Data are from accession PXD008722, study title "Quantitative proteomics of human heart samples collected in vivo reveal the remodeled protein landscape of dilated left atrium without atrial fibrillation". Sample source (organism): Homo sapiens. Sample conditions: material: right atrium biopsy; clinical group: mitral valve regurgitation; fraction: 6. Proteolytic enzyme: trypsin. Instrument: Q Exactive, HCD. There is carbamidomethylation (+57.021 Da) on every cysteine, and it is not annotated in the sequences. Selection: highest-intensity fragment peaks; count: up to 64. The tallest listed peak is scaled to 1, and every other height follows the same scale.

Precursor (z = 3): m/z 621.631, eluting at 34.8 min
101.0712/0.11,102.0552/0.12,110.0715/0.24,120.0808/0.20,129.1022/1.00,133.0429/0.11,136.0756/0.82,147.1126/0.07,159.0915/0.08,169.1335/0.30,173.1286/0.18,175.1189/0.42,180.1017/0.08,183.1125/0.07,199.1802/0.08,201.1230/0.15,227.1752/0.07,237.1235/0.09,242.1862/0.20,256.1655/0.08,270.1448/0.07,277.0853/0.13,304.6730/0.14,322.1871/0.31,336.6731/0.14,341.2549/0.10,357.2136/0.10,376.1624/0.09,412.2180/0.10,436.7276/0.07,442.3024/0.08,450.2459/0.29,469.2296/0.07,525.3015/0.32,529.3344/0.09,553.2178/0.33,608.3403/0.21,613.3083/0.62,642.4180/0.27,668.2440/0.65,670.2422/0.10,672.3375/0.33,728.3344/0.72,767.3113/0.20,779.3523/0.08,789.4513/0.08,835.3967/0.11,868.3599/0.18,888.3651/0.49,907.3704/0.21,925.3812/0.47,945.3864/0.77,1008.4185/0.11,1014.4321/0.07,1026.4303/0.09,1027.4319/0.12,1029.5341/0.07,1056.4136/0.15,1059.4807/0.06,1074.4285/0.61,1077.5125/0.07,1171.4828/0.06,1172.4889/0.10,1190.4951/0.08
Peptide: LKVTSLM[Oxidation]EGCDYQFR (prob. 0.99)
PTMs: oxidation on M7 | Backbone bonds with an ion: 13 of 14 | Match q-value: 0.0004 | Protein: Titin (TTN, Q8WZ42) | Protein positions: 30227-30241 | Protein's organism: Homo sapiens | Precursor neutral mass: 1861.871 Da
Peak identities:
136.0756 → imm(Y)
945.3864 → y(7)
728.3344 → y(5)
613.3083 → y(4)
1074.4285 → y(8)
888.3651 → y(6)
175.1189 → y(1)
322.1871 → y(2)
450.2459 → y(3)
642.4180 → b(6)
120.0808 → imm(F)
242.1862 → b(2)
173.1286 → internal VT-28
201.1230 → internal VT
1056.4136 → y(8)-18
277.0853 → internal M[Oxidation]E
102.0552 → imm(E)
101.0712 → imm(Q)
133.0429 → imm(C(cam))
341.2549 → b(3)
529.3344 → b(5)
256.1655 → b(5)-18(2+)
789.4513 → b(7)
442.3024 → b(4)
183.1125 → internal VT-18